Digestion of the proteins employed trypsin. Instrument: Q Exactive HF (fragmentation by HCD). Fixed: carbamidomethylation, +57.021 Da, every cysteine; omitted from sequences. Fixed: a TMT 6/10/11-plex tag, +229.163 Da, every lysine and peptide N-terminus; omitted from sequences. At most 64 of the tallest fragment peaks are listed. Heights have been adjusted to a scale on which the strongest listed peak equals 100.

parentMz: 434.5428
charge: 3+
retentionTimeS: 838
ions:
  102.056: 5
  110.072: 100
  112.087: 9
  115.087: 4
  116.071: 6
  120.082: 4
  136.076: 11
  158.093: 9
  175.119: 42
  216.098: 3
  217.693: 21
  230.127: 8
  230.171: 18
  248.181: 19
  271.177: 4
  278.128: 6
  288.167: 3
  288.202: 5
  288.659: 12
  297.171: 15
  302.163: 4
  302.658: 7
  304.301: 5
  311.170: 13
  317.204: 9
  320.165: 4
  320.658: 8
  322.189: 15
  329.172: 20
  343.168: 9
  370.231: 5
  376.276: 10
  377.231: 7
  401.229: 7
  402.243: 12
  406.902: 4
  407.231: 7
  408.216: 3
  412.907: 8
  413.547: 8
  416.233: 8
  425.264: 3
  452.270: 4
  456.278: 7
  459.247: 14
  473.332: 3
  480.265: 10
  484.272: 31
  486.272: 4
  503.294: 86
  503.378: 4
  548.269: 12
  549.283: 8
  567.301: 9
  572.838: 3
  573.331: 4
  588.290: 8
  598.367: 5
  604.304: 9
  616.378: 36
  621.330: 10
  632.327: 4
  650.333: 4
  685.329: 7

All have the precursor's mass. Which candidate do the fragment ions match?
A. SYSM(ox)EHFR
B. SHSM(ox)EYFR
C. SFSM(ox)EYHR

Option A.

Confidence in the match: high
Fragment ions:
immonium E 102.056
immonium H 110.072
immonium R-NH3 112.087
immonium F 120.082
immonium Y 136.076
y1-NH3 158.093
y1 175.119
y3++ 230.127
tag ion 230.171
b1 317.204
y2 322.189
a2 452.270
y3 459.247
b2 480.265
b3-H2O 549.283
b3 567.301
y4 588.290
b4-CH4SO 650.333
Likely also present: M(ox)GNHLTNLR/3 at m/z 434.24, with y2 288.202, y3 402.243, y4 503.294, b3 548.269, y5 616.378, b4 685.329